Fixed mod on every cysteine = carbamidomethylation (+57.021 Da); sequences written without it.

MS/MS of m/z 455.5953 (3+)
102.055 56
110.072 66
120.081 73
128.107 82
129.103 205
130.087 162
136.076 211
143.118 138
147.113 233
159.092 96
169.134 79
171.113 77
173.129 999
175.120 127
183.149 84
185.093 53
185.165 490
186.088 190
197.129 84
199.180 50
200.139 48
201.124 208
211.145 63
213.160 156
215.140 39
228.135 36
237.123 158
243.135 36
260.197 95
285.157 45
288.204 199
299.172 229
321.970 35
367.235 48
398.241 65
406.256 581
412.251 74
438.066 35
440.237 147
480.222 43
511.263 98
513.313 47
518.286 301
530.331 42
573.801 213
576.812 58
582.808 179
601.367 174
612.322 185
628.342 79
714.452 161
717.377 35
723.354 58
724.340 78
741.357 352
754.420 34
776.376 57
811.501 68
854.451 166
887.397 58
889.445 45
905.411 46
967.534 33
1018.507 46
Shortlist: {"LVANLIETAGAHR": 0.99}
Modified residues: none; Precursor error: +5.0 ppm; Intensity explained: 23%; Measured neutral mass: 1363.764 Da; Stretches of unproven order: L1-V2, A3-N4, I6-E7, T8-A9, G10-H12
Fragment matches: y1 (175.120); y4 (440.237); y6 (612.322); y8 (854.451); y9 (967.534); y11++ (576.812); b2 (213.160); b4 (398.241); y7-H2O (723.354); y7-NH3 (724.340); a2 (185.165); internal VAN (285.157); internal ANL (299.172); immonium E (102.055); immonium H (110.072)
Probable co-eluting peptide: VPLAVNIGK/2 at m/z 455.79, with y1 (147.113); b2 (197.129); y5 (530.331); y6 (601.367); y7 (714.452); y8 (811.501)

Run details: Sample organism: Cohnella sp. Conditions of this sample: strain: 56 VKM B-36720; genome: JAZDQE000000000; material: culture supernatant (secretome); extract: in-gel tryptic digest. Proteins were proteolysed with trypsin. Peptides were fragmented with HCD and the spectra were recorded on Q Exactive HF.